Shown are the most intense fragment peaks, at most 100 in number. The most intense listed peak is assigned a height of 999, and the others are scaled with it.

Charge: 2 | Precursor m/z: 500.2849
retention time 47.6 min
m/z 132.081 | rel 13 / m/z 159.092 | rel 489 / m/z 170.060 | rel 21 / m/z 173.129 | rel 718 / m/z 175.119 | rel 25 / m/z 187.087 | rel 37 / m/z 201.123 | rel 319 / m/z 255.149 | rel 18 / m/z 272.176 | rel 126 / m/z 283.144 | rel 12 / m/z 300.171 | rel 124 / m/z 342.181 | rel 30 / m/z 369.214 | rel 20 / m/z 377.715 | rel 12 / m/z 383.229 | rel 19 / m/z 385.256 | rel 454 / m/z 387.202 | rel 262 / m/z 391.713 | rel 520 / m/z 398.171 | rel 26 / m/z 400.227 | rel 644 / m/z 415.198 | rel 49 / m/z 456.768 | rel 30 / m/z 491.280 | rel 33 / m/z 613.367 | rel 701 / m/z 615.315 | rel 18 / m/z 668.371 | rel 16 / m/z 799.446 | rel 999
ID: SLWLDPLR
Match probability: 98%
Mods: none
Chemical formula: C47H74N12O12
Calculated monoisotopic mass: 998.5549 Da
Error: +0.3 ppm
Intensity explained: 96%
Measured neutral mass: 998.555 Da
Fragment matches: imm W = 159.092 | a2+ = 173.129 | y1+ = 175.119 | b2+ = 201.123 | int LW-CO = 272.176 | int LW = 300.171 | y3+ = 385.256 | b3+ = 387.202 | y6-NH3++ = 391.713 | y6++ = 400.227 | int WLD = 415.198 | y7++ = 456.768 | precursor-H2O++ = 491.280 | y5+ = 613.367 | b5+ = 615.315 | y6+ = 799.446

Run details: Experimental condition: run type: standard. These are HCD spectra. The peptides are synthetic standards.